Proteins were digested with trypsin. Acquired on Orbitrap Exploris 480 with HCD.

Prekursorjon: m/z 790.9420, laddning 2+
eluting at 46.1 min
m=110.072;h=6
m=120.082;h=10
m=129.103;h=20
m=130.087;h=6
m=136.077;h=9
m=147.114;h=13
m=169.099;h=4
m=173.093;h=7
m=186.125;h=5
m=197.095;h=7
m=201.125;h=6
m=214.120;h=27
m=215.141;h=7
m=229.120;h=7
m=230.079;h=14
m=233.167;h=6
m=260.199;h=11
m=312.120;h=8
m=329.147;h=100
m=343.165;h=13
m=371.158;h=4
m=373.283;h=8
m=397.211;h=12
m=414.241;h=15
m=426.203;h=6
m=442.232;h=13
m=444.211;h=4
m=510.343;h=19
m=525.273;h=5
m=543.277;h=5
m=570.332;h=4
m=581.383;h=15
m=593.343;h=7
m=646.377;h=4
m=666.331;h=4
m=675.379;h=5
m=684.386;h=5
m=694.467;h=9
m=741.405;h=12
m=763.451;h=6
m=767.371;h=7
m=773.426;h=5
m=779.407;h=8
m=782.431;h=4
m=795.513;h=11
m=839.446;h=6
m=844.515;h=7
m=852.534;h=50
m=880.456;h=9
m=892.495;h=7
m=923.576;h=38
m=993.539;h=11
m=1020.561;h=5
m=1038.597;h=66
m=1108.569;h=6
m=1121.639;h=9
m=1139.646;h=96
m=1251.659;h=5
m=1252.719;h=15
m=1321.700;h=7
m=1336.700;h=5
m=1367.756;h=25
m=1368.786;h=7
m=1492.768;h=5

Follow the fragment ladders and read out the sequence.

A precursor at m/z 790.9420 with charge 2+ means a neutral mass of 1579.869 Da.

y ions read from the C-terminal end; the starting point is water plus a proton (19.018):
y1 147.114: +128.096 = K
y2 260.199: +113.085 = L/I
y3 373.283: +113.084 = L/I
y4 510.343: +137.060 = H
y5 581.383: +71.040 = A
y6 694.467: +113.084 = L/I
y7 795.513: +101.046 = T
y8 852.534: +57.021 = G
y9 923.576: +71.042 = A
y10 1038.597: +115.021 = D
y11 1139.646: +101.049 = T
y12 1252.719: +113.073 = L/I
y13 1367.756: +115.037 = D
The gap from the last y ion to the whole peptide (MH+) is 213.12, which corresponds to possibly G + R, or N + V (order not shown)

For the b series, read from the N-terminus and start from a proton (1.007):
b2 214.120: +213.113 = possibly G + R, or N + V (order not shown)
b3 329.147: +115.027 = D
b4 442.232: +113.085 = L/I
b5 543.277: +101.045 = T

That gives [gap 213.113]DLTDAGTLAHLLK; these steps do not settle the rest. Any L could be I.

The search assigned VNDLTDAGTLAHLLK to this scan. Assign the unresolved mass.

The gap of 213.113 is VN, calculated 213.111.
Its calculated mass is 1579.857 Da, and the precursor gives 1579.869.

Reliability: secure
Labelled peaks: 110.072: immonium H; 129.103: y1-H2O; 130.087: y1-NH3; 147.114: y1; 186.125: a2; 197.095: b2-NH3; 201.125: int. DL-CO; 214.120: b2; 215.141: int. LT; 229.120: int. DL; 230.079: int. ND; 260.199: y2; 312.120: b3-NH3; 329.147: b3; 343.165: int. NDL; 373.283: y3; 414.241: a4; 442.232: b4; 444.211: int. NDLT; 510.343: y4; 525.273: b5-H2O; 543.277: b5; 570.332: y11++; 581.383: y5; 675.379: y13-H2O++; 684.386: y13++; 694.467: y6; 741.405: y14++; 782.431: p-NH3++; 795.513: y7; 852.534: y8; 923.576: y9; 1038.597: y10; 1121.639: y11-H2O; 1139.646: y11; 1252.719: y12; 1321.700: b13; 1367.756: y13